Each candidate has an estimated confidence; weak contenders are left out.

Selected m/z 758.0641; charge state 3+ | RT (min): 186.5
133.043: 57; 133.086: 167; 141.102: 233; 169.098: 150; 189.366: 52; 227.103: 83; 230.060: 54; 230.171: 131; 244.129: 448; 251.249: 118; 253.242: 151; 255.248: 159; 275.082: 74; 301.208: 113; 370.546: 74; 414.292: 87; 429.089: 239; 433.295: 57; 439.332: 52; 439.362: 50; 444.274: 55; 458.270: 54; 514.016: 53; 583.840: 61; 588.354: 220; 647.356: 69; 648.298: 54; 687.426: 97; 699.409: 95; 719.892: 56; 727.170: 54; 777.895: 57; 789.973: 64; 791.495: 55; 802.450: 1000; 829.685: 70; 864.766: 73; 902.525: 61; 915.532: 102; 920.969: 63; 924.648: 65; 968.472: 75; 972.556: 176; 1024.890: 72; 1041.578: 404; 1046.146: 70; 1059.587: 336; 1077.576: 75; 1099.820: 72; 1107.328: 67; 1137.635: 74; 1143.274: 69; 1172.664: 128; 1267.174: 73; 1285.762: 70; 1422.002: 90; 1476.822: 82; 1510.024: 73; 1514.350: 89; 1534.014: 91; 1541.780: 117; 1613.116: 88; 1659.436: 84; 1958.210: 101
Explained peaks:
244.13  y3 +PAG
301.21  b1 +[TMT6plex]-A
414.29  b2 +L
588.35  b4 +SS
687.43  b5 +V
802.45  b6 +D
915.53  b7 +I
972.56  b8 +G
1059.59  b9 +S
1172.66  b10 +L
1285.76  b11 +I
1041.58  b9-H2O
141.10  internal AP-CO
169.10  internal AP
275.08  internal C[Carbamidomethyl]N
133.04  immonium C(cam)
230.17  tag ion
Top candidate: [TMT6plex]-ALSSVDIGSLIC[Carbamidomethyl]NVGAGGGAPAG [99%]
PTMs: a TMT 6/10/11-plex tag on the N-terminus and carbamidomethylation on C12 | Chemical formula: C93[13C]4H163N26[15N]O33S | Calculated mass: 2271.1732 Da | Error: -1.2 ppm | Bond coverage: 11 of 22 | Protein: Large ribosomal subunit protein P1 (A0A3Q2DN09) | Order not shown by the fragments: C12-A20, P21-G23

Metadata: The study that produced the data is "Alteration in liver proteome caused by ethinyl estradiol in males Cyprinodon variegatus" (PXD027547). This one is from Cyprinodon variegatus. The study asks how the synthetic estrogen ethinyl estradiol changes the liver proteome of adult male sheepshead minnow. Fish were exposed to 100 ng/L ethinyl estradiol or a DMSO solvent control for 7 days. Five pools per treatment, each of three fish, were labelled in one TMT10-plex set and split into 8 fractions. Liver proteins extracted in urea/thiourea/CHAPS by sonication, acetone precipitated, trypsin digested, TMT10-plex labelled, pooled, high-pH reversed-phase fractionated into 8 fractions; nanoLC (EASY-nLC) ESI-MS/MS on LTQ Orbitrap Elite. Conditions of this sample: run type: fraction series; material: liver; sex: male; TMT mix: 5 ethinyl estradiol 100 ng/L pools and 5 solvent control (DMSO) pools; time: 7 days exposure. Peptides were generated by digestion with trypsin. Data acquired on LTQ Orbitrap Elite.